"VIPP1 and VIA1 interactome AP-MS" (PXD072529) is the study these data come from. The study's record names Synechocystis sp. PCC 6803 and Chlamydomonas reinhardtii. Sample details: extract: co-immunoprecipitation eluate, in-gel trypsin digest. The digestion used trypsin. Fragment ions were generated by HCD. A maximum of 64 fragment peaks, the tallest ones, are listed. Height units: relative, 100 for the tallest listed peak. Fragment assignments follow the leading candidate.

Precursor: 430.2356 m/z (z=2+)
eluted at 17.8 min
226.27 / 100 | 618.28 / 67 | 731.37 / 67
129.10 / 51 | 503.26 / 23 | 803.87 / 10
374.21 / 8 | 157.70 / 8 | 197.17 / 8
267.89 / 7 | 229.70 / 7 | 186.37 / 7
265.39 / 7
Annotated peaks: 374.21: y3, 503.26: y4, 618.28: y5, 731.37: y6
Putative peptide: KLDEAQR
Probability correct: 0.99
Formula: C35H62N12O13
Calculated monoisotopic mass: 858.4559 Da
Precursor mass error: +0.8 ppm
Intensity explained: 44%
Backbone bonds with an ion: 4 of 6
Stretches of unproven order: A5-R7